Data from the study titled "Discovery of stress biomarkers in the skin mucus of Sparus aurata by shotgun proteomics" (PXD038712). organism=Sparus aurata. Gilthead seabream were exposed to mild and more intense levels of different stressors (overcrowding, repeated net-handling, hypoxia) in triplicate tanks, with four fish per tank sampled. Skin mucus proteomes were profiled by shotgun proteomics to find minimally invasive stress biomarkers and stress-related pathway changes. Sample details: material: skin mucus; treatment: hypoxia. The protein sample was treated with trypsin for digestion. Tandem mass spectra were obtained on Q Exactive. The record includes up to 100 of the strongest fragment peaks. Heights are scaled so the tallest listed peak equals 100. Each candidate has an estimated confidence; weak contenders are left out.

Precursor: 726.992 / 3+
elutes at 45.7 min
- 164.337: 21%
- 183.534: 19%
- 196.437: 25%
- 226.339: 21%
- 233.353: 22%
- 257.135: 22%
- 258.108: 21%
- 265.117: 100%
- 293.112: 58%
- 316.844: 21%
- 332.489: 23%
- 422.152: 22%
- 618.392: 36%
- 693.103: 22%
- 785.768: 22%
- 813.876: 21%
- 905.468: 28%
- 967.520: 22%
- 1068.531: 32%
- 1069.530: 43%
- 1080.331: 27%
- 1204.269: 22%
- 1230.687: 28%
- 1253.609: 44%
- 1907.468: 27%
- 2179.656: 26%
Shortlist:
1. YEEMQSSAGQYGDDLRTTK (confidence 0.90)
Modifications: none
Share of listed intensity explained: 44%
Cleavages seen: 7 of 18
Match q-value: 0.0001
Neutral mass: 2177.954 Da
Order taken from the database: Y1-E2, Q5-A8, G9-Q10, G12-D14, L15-K19
Annotated peaks:
| m/z | ion |
|---|---|
| 265.117 | a2 |
| 293.112 | b2 |
| 422.152 | b3 |
| 618.392 | y5 |
| 813.876 | y15++ |
| 905.468 | y8 |
| 1068.531 | y9 |
| 1253.609 | y11 |